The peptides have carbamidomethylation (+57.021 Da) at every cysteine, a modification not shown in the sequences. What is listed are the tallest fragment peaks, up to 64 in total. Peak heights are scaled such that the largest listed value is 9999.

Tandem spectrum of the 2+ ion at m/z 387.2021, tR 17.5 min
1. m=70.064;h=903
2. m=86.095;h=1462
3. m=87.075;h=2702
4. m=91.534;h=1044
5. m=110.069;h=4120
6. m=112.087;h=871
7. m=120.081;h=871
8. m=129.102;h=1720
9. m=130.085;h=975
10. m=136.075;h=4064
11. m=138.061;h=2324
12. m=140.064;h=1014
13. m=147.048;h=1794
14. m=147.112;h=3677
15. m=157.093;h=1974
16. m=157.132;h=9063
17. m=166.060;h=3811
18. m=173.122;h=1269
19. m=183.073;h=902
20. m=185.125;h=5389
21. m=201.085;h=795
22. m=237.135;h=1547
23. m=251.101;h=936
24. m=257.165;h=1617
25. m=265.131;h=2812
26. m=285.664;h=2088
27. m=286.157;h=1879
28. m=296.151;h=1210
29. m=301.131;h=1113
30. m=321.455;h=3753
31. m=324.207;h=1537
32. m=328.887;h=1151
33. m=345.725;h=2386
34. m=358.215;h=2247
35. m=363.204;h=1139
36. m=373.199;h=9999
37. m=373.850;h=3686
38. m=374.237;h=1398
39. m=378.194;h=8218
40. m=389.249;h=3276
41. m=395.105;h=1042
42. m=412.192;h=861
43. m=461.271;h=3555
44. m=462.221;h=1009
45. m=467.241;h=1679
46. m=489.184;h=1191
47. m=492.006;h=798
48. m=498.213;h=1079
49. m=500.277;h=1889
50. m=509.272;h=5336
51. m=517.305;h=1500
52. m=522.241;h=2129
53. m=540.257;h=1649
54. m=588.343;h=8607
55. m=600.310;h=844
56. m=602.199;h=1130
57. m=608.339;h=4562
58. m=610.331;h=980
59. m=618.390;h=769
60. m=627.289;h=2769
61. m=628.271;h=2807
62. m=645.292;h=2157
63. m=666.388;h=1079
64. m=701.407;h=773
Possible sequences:
1. (fo)-HVFGASK, moderate, 75%
Precursor neutral mass: 772.390 Da
Assignments:
110.069: imm. H
120.081: imm. F
129.102: y1-H2O
130.085: y1-NH3
147.112: y1
166.060: b1
237.135: a2
265.131: b2
378.194: parent-H2O++
412.192: b3
509.272: y5
522.241: b5-H2O
540.257: b5
608.339: y6
627.289: b6

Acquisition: The sample originates from Morus alba. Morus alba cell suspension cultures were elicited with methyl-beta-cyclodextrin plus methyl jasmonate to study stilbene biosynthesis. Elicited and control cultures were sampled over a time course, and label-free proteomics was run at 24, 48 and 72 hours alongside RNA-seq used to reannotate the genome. Protease for the digest: trypsin. Acquisition details: instrument 6550 iFunnel Q-TOF LC/MS, fragmentation CID.